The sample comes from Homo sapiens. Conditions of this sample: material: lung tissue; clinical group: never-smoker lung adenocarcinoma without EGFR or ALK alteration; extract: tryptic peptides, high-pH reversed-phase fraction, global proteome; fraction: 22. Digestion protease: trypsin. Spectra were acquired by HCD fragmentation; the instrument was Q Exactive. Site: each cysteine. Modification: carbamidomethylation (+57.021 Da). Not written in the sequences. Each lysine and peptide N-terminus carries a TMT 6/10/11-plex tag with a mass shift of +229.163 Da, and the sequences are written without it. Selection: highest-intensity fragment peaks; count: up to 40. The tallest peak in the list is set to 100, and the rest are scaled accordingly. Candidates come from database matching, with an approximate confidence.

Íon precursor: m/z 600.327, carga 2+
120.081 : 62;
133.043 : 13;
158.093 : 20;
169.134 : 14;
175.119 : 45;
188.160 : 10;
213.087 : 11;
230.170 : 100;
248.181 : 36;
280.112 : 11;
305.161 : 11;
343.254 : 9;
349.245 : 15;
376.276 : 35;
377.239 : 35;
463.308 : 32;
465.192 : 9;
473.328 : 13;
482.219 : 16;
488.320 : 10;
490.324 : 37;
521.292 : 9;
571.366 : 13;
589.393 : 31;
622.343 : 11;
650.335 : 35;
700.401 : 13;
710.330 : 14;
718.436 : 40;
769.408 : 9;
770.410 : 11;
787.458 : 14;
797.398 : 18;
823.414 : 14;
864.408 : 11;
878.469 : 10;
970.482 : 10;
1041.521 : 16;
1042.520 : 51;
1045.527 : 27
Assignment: FLVECFR
Reliability: 99%
Other contenders: none
Molecular formula: C53[13C]4H87N12[15N]O13S; Theoretical neutral mass: 1198.6372 Da; Matched intensity: 52%; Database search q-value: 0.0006; From protein: Guanine nucleotide-binding protein subunit alpha-13 (GNA13, Q14344); Residues: 325-331; Neutral mass: 1198.639 Da
Peak assignments:
120.081 : 62 (imm(F));
133.043 : 13 (imm(C(cam)));
158.093 : 20 (y1-NH3);
169.134 : 14 (unknown);
175.119 : 45 (y1);
188.160 : 10 (unknown);
213.087 : 11 (unknown);
230.170 : 100 (cleaved tag);
248.181 : 36 (unknown);
280.112 : 11 (unknown);
305.161 : 11 (y2-NH3);
343.254 : 9 (unknown);
349.245 : 15 (a1);
376.276 : 35 (unknown);
377.239 : 35 (b1);
463.308 : 32 (unknown);
465.192 : 9 (y3-NH3);
473.328 : 13 (unknown);
482.219 : 16 (y3);
488.320 : 10 (unknown);
490.324 : 37 (b2);
521.292 : 9 (unknown);
571.366 : 13 (unknown);
589.393 : 31 (b3);
622.343 : 11 (unknown);
650.335 : 35 (unknown);
700.401 : 13 (unknown);
710.330 : 14 (y5);
718.436 : 40 (b4);
769.408 : 9 (unknown);
770.410 : 11 (unknown);
787.458 : 14 (unknown);
797.398 : 18 (unknown);
823.414 : 14 (y6);
864.408 : 11 (unknown);
878.469 : 10 (b5);
970.482 : 10 (unknown);
1041.521 : 16 (unknown);
1042.520 : 51 (unknown);
1045.527 : 27 (unknown)